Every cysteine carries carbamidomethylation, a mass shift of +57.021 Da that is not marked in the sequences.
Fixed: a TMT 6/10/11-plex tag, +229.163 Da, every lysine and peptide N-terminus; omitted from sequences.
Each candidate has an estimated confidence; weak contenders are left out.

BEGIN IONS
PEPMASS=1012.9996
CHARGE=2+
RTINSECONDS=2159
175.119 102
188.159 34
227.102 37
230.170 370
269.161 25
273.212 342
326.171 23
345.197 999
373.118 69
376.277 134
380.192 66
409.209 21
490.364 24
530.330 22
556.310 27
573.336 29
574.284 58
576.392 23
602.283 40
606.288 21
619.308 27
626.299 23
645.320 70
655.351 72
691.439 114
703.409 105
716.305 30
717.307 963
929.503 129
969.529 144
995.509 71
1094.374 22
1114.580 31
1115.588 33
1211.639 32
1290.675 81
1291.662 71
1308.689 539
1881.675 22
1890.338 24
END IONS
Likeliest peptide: DPCDPPGQPEVTNITR 99%
Error: +0.5 ppm; Explained intensity: 74%; Cleavages seen: 8 of 15; Protein match: Titin (Ttn, A2ASS6); Position in protein: 27472-27487; Protein's organism: Mus musculus
Matched peaks: 175.119 (y1); 703.409 (y6); 929.503 (y8); 1114.580 (y10); 1211.639 (y11); 1308.689 (y12); 345.197 (b1); 602.283 (b3); 717.307 (b4); 1290.675 (y12-18); 1291.662 (y12-17); 574.284 (a3); 227.102 (PE internal); 326.171 (PEV internal); 373.118 (PCD internal); 380.192 (PPGQ internal); 606.288 (PPGQPE internal); 230.170 (cleaved tag); 1115.588 (y10 13C)

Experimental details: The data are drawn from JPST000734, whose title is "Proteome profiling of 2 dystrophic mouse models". The biological material was derived from Mus musculus. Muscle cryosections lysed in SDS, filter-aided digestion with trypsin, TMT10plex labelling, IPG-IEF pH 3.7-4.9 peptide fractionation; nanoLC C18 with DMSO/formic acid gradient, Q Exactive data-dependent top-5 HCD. Digestion of the proteins employed trypsin. The measurements used Q Exactive as the mass spectrometer and HCD for fragmentation.